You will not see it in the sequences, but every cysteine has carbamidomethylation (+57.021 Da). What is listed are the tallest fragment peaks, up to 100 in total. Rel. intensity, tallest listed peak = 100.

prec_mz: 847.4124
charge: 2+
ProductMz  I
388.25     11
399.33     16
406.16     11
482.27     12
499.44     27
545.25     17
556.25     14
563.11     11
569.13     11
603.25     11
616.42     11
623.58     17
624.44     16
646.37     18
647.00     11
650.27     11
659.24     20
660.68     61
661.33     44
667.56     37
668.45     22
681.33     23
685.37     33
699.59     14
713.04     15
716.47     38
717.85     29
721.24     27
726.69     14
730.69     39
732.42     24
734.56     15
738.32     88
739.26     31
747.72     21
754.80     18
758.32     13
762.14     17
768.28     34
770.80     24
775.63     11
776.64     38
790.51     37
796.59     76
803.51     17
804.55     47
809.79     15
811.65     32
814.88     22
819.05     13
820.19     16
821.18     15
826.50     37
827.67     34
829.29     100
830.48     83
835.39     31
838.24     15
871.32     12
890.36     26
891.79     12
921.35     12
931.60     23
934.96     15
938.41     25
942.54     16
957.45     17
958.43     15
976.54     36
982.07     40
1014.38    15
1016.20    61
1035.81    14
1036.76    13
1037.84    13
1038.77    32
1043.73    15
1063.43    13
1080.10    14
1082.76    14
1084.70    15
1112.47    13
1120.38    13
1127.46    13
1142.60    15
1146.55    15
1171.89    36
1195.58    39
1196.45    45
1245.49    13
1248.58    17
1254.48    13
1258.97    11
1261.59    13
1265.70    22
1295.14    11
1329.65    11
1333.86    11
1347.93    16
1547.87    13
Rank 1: VGDQVCALLGGGGYAEK 90%
PTMs: only the fixed ones; Molecular formula: C72H116N20O25S
Assignments: 738.32 y8; 1195.58 y12; 739.26 y8 iso1; 499.44 b5; 938.41 b9-18; 681.33 y7; 659.24 b6; 1127.46 b12; 1547.87 b16; 482.27 b5-17; 1329.65 b14-18

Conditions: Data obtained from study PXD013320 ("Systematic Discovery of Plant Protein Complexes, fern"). Sample species: Ceratopteris richardii. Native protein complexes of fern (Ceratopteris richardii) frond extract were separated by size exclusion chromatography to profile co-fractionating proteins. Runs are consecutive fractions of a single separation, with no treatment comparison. Sample conditions: run type: fraction series; material: frond extract; extract: native extract, size exclusion chromatography. For digestion, trypsin was used. Instrument | Orbitrap Fusion. MS2 resolution: low (0.5 m/z tolerance).